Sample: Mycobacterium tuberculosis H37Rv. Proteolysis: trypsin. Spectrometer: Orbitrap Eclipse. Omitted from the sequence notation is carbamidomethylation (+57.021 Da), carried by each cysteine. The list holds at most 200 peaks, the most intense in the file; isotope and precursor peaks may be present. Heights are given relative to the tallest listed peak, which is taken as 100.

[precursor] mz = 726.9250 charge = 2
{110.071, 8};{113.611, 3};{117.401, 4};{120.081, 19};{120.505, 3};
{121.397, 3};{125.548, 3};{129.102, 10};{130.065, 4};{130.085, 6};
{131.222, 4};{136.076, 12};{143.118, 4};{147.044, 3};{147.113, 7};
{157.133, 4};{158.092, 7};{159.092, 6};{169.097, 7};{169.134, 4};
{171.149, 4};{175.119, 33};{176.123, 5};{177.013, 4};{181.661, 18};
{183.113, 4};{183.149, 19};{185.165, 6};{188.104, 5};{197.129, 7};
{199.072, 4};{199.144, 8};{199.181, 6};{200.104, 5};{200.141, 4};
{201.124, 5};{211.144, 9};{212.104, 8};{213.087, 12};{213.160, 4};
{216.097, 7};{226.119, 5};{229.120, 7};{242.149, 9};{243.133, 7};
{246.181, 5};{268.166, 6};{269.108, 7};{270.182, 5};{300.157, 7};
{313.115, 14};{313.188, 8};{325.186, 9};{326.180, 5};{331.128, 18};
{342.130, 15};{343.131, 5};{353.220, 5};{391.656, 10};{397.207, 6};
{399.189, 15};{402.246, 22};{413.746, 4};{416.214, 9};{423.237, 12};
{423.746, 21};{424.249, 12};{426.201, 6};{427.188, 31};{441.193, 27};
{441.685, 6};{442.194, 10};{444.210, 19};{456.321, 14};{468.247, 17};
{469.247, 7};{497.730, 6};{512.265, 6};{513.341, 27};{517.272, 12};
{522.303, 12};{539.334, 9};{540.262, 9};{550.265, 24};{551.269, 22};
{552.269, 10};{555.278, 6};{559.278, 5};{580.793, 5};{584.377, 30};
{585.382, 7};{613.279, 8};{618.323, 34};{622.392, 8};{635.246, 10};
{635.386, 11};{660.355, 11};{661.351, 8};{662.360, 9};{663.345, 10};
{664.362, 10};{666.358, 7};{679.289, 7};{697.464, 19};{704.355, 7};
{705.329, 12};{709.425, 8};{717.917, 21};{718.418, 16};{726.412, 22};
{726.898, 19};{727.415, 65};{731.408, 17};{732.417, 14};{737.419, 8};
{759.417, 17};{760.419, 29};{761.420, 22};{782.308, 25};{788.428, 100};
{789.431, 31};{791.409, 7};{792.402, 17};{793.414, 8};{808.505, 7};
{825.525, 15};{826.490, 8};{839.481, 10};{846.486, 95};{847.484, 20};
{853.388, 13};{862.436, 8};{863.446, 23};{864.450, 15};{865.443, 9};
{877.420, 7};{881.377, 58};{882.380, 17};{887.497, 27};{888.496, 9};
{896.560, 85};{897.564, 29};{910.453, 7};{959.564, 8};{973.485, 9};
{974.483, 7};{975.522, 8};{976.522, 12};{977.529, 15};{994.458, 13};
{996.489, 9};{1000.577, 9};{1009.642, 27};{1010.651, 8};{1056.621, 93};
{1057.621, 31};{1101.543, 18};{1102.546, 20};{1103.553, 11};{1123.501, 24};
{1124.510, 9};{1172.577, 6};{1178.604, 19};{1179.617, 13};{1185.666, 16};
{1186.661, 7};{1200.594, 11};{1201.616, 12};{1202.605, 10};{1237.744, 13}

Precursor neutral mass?
The value is 1451.835 Da, the product of (m/z − 1.00728) and 2.

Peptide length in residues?
Length: 14 residues.

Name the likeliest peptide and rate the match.
QSDLIAQIAGPLVK
ID confidence: 99%

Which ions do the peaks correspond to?
129.102  y1-H2O
130.085  y1-NH3
147.113  y1
188.104  a2
199.072  b2-NH3
216.097  b2
226.119  int. AGP
242.149  int. IAG
246.181  y2
268.166  int. GPL
313.115  b3-H2O
313.188  int. IAQ
331.128  b3
416.214  a4
426.201  b4-H2O
427.188  b4-NH3
444.210  b4
456.321  y4
513.341  y5
540.262  b5-NH3
584.377  y6
585.382  y6 isotope
697.464  y7
717.917  p-H2O(2+)
718.418  p-H2O(2+) isotope
808.505  y8-NH3
825.525  y8
896.560  y9
897.564  y9 isotope
1009.642  y10
1010.651  y10 isotope
1237.744  y12

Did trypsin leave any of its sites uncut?
Missed cleavages: none.

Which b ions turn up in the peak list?
b2, b3 and b4.

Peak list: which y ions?
y1, y2, y4, y5, y6, y7, y8, y9, y10 and y12.